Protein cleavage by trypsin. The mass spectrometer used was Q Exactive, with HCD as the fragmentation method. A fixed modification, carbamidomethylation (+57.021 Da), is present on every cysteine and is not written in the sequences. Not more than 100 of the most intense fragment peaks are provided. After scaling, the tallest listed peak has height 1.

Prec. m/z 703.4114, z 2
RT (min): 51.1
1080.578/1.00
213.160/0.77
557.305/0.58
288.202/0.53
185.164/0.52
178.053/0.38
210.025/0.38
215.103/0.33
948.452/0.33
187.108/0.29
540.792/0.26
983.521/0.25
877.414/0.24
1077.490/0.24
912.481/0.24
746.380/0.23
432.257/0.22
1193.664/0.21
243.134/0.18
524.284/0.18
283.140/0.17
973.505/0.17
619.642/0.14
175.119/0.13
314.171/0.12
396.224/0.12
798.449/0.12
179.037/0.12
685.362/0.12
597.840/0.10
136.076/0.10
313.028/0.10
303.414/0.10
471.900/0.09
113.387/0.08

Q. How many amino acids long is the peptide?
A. 13 residues long.

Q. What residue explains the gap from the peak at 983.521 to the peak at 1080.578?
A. Gap: 97.057 | Match: proline (P) | Residue mass: 97.053

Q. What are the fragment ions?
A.
175.119	y1 +R
288.202	y2 +L
557.305	y5 +PGD
685.362	y6 +Q
798.449	y7 +L
912.481	y8 +N
983.521	y9 +A
1080.578	y10 +P
540.792	y10^2
1193.664	y11 +L
213.160	b2 +LV
185.164	a2
283.140	PAN internal
396.224	LPAN internal
524.284	PANLQ internal

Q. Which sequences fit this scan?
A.
- LVLPANLQPGDLR (confidence 0.99)

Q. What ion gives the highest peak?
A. The ion at m/z 1080.578 is y10, corresponding to the last 10 residues (PANLQPGDLR), charge 1+.